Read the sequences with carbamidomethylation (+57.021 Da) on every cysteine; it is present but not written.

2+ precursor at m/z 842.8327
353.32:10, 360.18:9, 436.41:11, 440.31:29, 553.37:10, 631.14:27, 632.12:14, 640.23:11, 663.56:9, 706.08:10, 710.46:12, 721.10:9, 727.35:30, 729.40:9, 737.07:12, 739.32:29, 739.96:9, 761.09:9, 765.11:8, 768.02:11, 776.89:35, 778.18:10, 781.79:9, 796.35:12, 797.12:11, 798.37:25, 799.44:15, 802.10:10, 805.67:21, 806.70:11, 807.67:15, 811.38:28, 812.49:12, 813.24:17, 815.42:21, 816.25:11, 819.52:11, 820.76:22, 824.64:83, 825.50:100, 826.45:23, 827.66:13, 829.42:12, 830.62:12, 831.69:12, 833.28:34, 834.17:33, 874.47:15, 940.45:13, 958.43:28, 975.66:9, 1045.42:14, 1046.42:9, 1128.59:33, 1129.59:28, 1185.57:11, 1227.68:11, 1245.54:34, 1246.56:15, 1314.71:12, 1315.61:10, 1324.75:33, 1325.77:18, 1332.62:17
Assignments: {"y4": 353.32, "y5": 440.31, "y6": 553.37, "y7": 640.23, "y8": 727.35, "b8": 811.38, "b8 isotope": 812.49, "y9": 874.47, "b9-H2O": 940.45, "b9": 958.43, "y10": 975.66, "b10": 1045.42, "b10 isotope": 1046.42, "b12": 1245.54, "b12 isotope": 1246.56, "b13": 1332.62}
Leading candidate: TGSCCGSTFSSLSYGGG
Estimated confidence: 90%
Could also be: none
Elemental formula: C67H101N19O28S2; Precursor mass error: +0.2 ppm; Share of listed intensity explained: 23%; Bond coverage: 7 of 16; Observed mass: 1683.651 Da

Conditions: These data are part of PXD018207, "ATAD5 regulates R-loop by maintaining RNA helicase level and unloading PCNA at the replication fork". Organism(s): Homo sapiens. Sample conditions: strain: HEK293T; material: nuclear extract; extract: Strep-Tactin pull-down. Protease: trypsin. Spectra were acquired by CID fragmentation; the instrument was Orbitrap Fusion Lumos. Low-resolution MS/MS; allow 0.5 m/z on fragment masses.